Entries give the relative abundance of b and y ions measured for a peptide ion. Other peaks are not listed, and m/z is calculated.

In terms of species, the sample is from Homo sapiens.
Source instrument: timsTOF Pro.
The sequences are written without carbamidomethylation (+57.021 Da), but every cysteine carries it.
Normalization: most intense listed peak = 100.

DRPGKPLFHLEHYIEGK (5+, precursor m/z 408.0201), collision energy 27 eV
272.135 / 35 b2
326.182 / 100 b6^2+
333.177 / 66 y3
426.210 / 46 b4
446.261 / 49 y4
524.788 / 66 b9^2+
554.305 / 36 b5
609.324 / 21 y5
645.851 / 50 b11^2+
714.381 / 41 b12^2+
795.912 / 9 b13^2+
988.510 / 25 y8
1290.695 / 9 b11

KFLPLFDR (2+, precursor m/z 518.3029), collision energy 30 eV
276.171 / 17 b2
290.146 / 11 y2
389.255 / 12 b3
437.214 / 12 y3
486.307 / 6 b4
550.298 / 7 y4
647.351 / 100 y5
746.460 / 4 b6
760.435 / 62 y6
861.487 / 3 b7
907.504 / 17 y7

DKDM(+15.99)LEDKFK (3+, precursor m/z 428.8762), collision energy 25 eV
244.129 / 97 b2
294.181 / 49 y2
359.156 / 100 b3
422.276 / 42 y3
463.736 / 54 y7^2+
506.192 / 92 b4
521.250 / 89 y8^2+
537.303 / 56 y4
619.276 / 67 b5
666.346 / 31 y5
748.318 / 42 b6
779.430 / 49 y6
863.345 / 52 b7

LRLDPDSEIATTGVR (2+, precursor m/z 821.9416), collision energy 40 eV
270.192 / 22 b2
498.303 / 100 b4
533.304 / 24 y5
604.341 / 7 y6
710.383 / 19 b6
717.425 / 22 y7
846.468 / 33 y8
926.458 / 15 b8
933.500 / 17 y9
1110.579 / 14 b10
1145.580 / 13 y11
1260.607 / 4 y12
1369.696 / 4 b13
1373.691 / 15 y13